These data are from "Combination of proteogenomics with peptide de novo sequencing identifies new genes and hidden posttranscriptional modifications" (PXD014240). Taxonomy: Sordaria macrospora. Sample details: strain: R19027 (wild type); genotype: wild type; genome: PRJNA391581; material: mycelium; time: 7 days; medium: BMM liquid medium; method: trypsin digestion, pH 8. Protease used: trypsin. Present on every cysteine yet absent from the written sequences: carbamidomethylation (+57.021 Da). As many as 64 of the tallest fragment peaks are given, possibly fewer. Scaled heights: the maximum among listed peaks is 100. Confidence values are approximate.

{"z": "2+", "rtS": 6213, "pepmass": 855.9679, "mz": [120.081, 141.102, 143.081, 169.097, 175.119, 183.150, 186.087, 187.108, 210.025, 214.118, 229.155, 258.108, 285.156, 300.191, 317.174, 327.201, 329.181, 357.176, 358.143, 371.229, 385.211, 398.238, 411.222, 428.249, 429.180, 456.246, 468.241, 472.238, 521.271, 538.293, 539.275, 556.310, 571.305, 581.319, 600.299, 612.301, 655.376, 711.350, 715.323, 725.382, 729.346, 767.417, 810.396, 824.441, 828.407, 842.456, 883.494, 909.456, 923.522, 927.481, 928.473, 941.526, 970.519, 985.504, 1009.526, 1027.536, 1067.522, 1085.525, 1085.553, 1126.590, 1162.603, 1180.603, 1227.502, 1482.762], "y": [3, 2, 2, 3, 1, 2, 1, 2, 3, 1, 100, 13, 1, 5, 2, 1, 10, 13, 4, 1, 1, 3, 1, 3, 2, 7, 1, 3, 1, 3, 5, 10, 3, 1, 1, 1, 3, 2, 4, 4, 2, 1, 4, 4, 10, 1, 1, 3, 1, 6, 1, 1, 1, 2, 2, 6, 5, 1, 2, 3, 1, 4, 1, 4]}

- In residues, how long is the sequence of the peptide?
  18 residues in total.

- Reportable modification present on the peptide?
  None.

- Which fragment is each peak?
  - y2, 229.155
- y3, 300.191
- b2, 143.081
- b3, 258.108
- b4, 357.176
- b5, 456.246
- b7, 600.299
- b8, 715.323
- b9, 828.407
- b10, 927.481
- b12, 1085.553
- b16, 1482.762
- b9-H2O, 810.396
- b10-H2O, 909.456
- a4, 329.181
- a5, 428.249
- AP-CO internal, 141.102
- AP internal, 169.097
- NA internal, 186.087
- VN internal, 214.118
- VNA internal, 285.156
- LVN internal, 327.201
- LVGT internal, 371.229
- ADVV internal, 385.211
- LVNA internal, 398.238

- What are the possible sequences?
  AADVVGSDLVGTLVNAPL
Estimated confidence: almost certain, 99%
Also possible: none found

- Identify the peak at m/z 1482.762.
  What appears at m/z 1482.762 is b16, namely the first 16 residues (AADVVGSDLVGTLVNA), charge 1+.

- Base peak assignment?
  m/z 229.155: y2, the last 2 residues (PL), charge 1+.